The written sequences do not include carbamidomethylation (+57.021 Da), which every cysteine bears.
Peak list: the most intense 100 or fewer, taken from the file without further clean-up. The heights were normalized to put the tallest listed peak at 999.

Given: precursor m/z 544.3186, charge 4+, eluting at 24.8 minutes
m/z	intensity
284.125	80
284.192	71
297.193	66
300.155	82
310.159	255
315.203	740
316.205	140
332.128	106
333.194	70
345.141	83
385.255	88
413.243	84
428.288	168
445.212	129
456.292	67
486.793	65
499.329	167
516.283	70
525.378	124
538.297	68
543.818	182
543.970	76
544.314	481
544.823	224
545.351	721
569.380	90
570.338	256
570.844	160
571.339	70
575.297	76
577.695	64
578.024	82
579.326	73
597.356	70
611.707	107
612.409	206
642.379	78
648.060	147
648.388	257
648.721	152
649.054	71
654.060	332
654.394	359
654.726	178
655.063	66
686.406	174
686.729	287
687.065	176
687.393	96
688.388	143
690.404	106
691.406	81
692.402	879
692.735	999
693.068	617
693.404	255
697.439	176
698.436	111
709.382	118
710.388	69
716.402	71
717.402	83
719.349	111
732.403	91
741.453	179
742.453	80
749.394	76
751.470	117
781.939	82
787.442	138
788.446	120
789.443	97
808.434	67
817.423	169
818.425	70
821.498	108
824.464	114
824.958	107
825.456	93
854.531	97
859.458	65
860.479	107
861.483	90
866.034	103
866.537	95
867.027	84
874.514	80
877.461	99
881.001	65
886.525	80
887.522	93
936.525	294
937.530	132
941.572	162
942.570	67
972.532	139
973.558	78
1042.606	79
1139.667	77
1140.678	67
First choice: VDQTPRPLKPTSLELALPAK
Assignment confidence: confident, 99%
Modified residues: none | Precursor error: -0.8 ppm | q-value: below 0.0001 | Protein: Alpha-2-macroglobulin (HNV28_20825, A0A7Y4ILF1) | Taxon: Myxococcus xanthus | Precursor neutral mass: 2173.245 Da | Order not shown by the fragments: Q3-T4, P5-K9, P18-K20
Interpreted peaks: y19^3+ M+1 = 692.735, y19^3+ = 692.402, y3 = 315.203, y19^3+ M+2 = 693.068, y18^3+ M+1 = 654.394, y18^3+ = 654.060, y11^2+ = 570.338, y19^3+ M+3 = 693.404, y6 = 612.409, y7 = 741.453, y18^3+ M+2 = 654.726, y4 = 428.288, y5 = 499.329, y9 = 941.572, y11^2+ M+1 = 570.844, y3 M+1 = 316.205, y16^2+ = 866.034, y8 = 854.531, y16^2+ M+1 = 866.537, b13^2+ = 717.402, internal DQT = 345.141, y16^3+ M+1 = 578.024, b14^2+ = 781.939, y7 M+1 = 742.453, y10 = 1042.606, y11 = 1139.667, y9 M+1 = 942.570, y11 M+1 = 1140.678, y18^3+ M+3 = 655.063, y3-18 = 297.193, y16^3+ = 577.695
Probably co-isolated: KLGLIPEYGSGGQWK (3+, m/z 544.96): y2 = 333.194, b5 = 525.378, y5 = 575.297, y7 = 719.349, b7 = 751.470

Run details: Sample source (organism): Myxococcus xanthus. Sample conditions: material: cells; treatment: biotin 100 µM and cephalexin 35 µg/ml; time: 4 h; medium: 1% CTT liquid medium; extract: streptavidin enrichment of biotinylated proteins, on-bead tryptic digest. The sample was digested using trypsin. Acquisition details: instrument Orbitrap Exploris 480, fragmentation HCD.